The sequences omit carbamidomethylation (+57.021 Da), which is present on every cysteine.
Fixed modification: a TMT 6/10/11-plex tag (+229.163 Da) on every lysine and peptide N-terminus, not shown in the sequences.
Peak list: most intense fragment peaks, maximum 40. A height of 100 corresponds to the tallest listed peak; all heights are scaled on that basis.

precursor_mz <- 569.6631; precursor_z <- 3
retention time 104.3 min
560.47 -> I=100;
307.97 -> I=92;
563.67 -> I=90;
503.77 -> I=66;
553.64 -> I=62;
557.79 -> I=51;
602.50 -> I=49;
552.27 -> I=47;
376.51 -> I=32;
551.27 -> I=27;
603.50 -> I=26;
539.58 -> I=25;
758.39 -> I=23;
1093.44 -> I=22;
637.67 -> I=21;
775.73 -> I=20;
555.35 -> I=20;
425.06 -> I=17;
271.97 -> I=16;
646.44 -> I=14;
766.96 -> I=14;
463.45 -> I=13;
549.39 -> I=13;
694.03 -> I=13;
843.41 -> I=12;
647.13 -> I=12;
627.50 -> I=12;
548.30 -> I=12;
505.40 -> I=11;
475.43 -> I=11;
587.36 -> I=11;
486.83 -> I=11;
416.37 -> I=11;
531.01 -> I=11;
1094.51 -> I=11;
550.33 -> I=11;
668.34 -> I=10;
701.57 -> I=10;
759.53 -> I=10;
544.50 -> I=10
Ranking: {"RLN(+0.98)AYTGVVSLQR": 0.98}
Monoisotopic mass: 1705.9678 Da
Error: -0.2 ppm
Share of listed intensity explained: 51%
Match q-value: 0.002
Neutral mass: 1705.967 Da
Order not fixed by the main ion series: R1-N3, A4-Y5, V9-S10, L11-Q12
Explained peaks: [(307.97, "b3 2+"), (416.37, "y3"), (425.06, "b5 2+"), (475.43, "b6 2+"), (503.77, "b7 2+"), (544.50, "b8-H2O 2+"), (553.64, "b8 2+"), (563.67, "p-H2O 3+"), (602.50, "y5"), (646.44, "b10 2+"), (668.34, "b4-NH3"), (694.03, "b11-H2O 2+"), (701.57, "y6"), (758.39, "y7"), (759.53, "y7 M+1"), (766.96, "b12 2+"), (1093.44, "y10"), (1094.51, "y10 M+1")]

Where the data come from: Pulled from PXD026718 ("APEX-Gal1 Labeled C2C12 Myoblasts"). The sample is from Mus musculus. Recorded for this sample: strain: C2C12; material: myoblast cells; treatment: APEX-galectin-1 proximity labeling; extract: streptavidin enrichment of biotinylated proteins. The protein sample was treated with trypsin for digestion. Acquisition details: instrument Orbitrap Fusion, fragmentation CID. Fragment masses are of low resolution, good to about 0.5 m/z.